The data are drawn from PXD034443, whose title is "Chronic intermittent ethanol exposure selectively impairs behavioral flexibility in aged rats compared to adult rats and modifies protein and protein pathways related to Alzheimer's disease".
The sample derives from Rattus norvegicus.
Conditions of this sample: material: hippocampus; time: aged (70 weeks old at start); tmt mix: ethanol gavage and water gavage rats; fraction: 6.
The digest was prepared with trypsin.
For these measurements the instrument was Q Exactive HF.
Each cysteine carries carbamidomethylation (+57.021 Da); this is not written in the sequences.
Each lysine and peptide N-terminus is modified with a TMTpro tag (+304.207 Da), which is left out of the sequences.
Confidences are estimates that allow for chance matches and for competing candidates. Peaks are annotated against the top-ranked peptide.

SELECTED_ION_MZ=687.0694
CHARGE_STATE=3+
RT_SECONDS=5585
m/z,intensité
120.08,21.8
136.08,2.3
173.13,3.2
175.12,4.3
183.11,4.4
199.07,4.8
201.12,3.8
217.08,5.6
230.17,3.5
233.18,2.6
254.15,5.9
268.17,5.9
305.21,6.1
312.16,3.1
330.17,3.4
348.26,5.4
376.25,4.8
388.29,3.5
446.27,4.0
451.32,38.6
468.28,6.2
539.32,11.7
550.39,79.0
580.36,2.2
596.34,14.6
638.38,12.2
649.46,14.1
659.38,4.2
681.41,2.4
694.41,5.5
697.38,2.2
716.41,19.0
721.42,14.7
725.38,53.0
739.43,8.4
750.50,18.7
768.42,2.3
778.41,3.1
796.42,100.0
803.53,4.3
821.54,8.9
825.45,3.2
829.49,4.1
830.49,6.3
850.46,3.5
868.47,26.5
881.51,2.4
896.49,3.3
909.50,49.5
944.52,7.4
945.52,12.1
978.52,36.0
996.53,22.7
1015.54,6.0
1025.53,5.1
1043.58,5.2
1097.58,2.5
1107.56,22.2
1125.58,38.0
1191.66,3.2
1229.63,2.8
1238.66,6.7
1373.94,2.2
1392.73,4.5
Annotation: 451.32 y(1), 550.39 y(2), 649.46 y(3), 750.50 y(4), 821.54 y(5), 468.28 b(1), 596.34 b(2), 725.38 b(3), 796.42 b(4), 909.50 b(5), 996.53 b(6), 1125.58 b(7), 1238.66 b(8), 803.53 y(5)-H2O, 778.41 b(4)-H2O, 978.52 b(6)-H2O, 1107.56 b(7)-H2O, 1392.73 b(10)-H2O, 697.38 a(3), 768.42 a(4), 881.51 a(5), 1097.58 a(7), 173.13 int LS-CO, 183.11 int LS-H2O, 199.07 int SE-H2O, 201.12 int LS, 217.08 int SE, 312.16 int LSE-H2O, 330.17 int LSE, 136.08 Imm-Y, 305.21 tag ion
Proposed peptide: YQEALSELATVVK (confidence 99%)
Elemental formula: C81[13C]14H157N17[15N]4O28
Theoretical neutral mass: 2058.1858 Da
Error: +0.3 ppm
Share of listed intensity explained: 71%
Neutral mass: 2058.186 Da
Order not fixed by the main ion series: none